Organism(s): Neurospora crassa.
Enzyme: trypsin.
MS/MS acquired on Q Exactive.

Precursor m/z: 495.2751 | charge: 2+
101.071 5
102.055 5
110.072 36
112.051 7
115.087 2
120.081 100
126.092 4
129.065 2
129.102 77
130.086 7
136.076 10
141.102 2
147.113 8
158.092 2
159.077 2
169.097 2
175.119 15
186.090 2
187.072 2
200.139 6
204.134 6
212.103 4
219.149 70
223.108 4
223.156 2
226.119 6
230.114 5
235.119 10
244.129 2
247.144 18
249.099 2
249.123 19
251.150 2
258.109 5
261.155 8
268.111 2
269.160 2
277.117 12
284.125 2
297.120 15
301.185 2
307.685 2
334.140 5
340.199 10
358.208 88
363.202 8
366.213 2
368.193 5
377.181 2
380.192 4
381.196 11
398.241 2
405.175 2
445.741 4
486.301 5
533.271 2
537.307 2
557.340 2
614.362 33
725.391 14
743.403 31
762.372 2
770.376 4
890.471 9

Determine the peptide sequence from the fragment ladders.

The precursor has m/z 495.2751 and charge 2+, which gives a neutral mass of 988.536 Da.

y ladder as read from the C-terminus, with water plus a proton (19.018) as the base:
y1 147.113: +128.095 = K
y2 204.134: +57.021 = G
y3 261.155: +57.021 = G
y4 358.208: +97.053 = P
y5 486.301: +128.093 = K
y6 557.340: +71.039 = A
y7 614.362: +57.022 = G
y8 743.403: +129.041 = E
y9 890.471: +147.068 = F
Between the last y ion and the whole peptide (MH+): 99.07 = V

Matched to VFEGAKPGGK, 988.534 Da calc.

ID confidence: very strong
Peak identities:
mz,ion
101.07,GA-CO internal
102.06,immonium E
120.08,immonium F
129.07,GA internal
129.10,y1-H2O
130.09,y1-NH3
147.11,y1
159.08,EG-CO internal
187.07,EG internal
200.14,AK internal
204.13,y2
212.10,PGG internal
219.15,a2
244.13,y3-NH3
247.14,b2
249.12,FE-CO internal
258.11,EGA internal
261.16,y3
277.12,FE internal
307.69,y7²⁺
334.14,FEG internal
340.20,y4-H2O
358.21,y4
363.20,y8-H2O²⁺
405.18,FEGA internal
445.74,y9²⁺
486.30,y5
557.34,y6
614.36,y7
725.39,y8-H2O
743.40,y8
890.47,y9